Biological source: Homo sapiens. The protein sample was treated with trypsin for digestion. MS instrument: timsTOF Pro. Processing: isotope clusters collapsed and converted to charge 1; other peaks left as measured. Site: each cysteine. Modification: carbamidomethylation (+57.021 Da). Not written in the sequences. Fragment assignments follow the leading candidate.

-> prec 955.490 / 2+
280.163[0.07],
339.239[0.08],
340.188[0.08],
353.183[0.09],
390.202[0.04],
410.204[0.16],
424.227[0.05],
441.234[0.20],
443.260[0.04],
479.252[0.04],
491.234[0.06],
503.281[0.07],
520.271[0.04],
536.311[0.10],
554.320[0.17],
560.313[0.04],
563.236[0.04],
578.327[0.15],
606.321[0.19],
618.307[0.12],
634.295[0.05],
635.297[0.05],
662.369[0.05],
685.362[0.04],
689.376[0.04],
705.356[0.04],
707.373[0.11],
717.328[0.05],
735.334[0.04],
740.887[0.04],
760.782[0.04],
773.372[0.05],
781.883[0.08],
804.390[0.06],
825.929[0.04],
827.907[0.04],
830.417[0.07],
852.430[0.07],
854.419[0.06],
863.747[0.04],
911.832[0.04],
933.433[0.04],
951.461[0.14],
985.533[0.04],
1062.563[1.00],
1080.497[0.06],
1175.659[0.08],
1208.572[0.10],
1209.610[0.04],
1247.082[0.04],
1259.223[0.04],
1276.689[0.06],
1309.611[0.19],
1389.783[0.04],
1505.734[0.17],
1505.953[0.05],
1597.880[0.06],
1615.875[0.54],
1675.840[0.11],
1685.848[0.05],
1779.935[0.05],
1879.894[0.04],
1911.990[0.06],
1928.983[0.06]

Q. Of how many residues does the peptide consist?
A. Residues: 16.

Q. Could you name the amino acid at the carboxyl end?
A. That is arginine (R).

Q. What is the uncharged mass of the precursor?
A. Taking the proton mass 1.00728 off the m/z and then multiplying by 2 gives 1908.965 Da.

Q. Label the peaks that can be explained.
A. {"y3": 390.20, "y6": 705.36, "y7": 852.43, "y9": 1062.56, "y10": 1175.66, "y11": 1276.69, "y12": 1389.78, "y14": 1615.88, "b5": 634.30, "b6": 735.33, "y14-18": 1597.88, "b6-18": 717.33, "b7-18": 830.42, "internal PEL": 340.19, "internal PELT": 441.23, "internal PELTL": 554.32}

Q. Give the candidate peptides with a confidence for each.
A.
#1 MYPELTLPLFSEVSQR | 0.99

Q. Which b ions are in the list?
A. b5 and b6.

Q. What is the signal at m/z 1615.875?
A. You are looking at y14 at m/z 1615.875, which corresponds to the last 14 residues (PELTLPLFSEVSQR), charge 1+.

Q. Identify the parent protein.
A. Protein furry homolog (FRY, Q5TBA9), residues 1329 to 1344.

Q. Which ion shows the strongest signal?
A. m/z 1062.563 is due to y9, that is, the last 9 residues (PLFSEVSQR), charge 1+.